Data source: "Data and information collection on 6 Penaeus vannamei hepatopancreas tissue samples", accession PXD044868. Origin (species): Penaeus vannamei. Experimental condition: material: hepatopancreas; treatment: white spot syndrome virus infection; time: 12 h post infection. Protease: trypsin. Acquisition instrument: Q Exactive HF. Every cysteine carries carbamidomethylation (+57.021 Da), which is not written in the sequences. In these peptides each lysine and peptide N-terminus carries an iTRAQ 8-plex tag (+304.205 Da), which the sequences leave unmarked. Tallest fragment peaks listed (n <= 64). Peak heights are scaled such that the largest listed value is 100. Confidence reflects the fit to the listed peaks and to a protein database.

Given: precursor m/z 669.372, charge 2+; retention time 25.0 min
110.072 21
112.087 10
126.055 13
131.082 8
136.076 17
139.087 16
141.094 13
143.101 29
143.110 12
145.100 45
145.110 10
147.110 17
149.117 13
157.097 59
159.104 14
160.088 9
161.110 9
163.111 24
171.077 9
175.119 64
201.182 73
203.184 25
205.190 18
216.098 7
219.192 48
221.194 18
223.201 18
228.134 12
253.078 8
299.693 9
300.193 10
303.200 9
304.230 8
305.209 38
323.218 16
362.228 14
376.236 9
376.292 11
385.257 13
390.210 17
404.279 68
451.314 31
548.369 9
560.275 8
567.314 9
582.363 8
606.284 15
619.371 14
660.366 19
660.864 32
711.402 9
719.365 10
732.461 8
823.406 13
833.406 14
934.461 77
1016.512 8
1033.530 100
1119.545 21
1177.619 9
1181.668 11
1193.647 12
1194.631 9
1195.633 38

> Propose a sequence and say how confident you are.
VTNLSENTR
P(correct): 99%

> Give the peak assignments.
R-NH3 immonium: 112.087
y1: 175.119
a1: 376.292
y3: 390.210
b1: 404.279
y5: 606.284
b3: 619.371
precursor-H2O(2+): 660.366
precursor-NH3(2+): 660.864
y6: 719.365
b4: 732.461
y7: 833.406
y8: 934.461

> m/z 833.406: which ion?
The signal at m/z 833.406 corresponds to y7, namely the last 7 residues (NLSENTR), charge 1+.

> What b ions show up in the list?
b1, b3 and b4.

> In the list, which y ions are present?
y1, y3, y5, y6, y7 and y8.